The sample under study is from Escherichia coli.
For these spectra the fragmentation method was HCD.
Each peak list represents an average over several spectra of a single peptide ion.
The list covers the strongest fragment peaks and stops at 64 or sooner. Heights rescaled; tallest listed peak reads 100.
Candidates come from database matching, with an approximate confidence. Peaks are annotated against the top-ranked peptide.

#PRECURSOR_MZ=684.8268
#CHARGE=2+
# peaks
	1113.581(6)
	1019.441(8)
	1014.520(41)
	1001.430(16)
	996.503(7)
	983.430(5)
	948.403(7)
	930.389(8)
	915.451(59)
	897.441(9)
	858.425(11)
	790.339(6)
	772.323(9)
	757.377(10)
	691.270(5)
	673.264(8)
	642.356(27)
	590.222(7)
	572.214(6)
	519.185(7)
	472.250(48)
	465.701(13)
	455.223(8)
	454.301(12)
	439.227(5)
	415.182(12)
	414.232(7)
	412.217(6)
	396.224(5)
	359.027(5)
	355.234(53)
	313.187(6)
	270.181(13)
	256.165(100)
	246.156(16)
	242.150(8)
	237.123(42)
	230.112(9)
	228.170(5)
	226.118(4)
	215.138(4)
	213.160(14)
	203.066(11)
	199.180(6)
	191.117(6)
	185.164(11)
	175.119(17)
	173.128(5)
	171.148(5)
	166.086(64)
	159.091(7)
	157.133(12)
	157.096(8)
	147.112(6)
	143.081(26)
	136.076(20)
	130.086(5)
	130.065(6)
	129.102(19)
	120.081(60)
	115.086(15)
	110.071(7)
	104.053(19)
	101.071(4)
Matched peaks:
166.086	y(1) +F
237.123	y(2) +A
203.066	b(2) +SD
519.185	b(6)
590.222	b(7) +A
691.270	b(8) +T
790.339	b(9) +V
948.403	b(11) +TG
1019.441	b(12) +A
572.214	b(7)-H2O
673.264	b(8)-H2O
772.323	b(9)-H2O
930.389	b(11)-H2O
1001.430	b(12)-H2O
230.112	TGA internal
242.150	GAL internal
256.165	ALA internal
313.187	GALA internal
104.053	imm. M
120.081	imm. F
Best match: SDMGGAATVTGALAF
Posterior probability: 0.99
Molecular formula: C58H93N15O21S; Backbone bonds with an ion: 9 of 14; Organism: Escherichia coli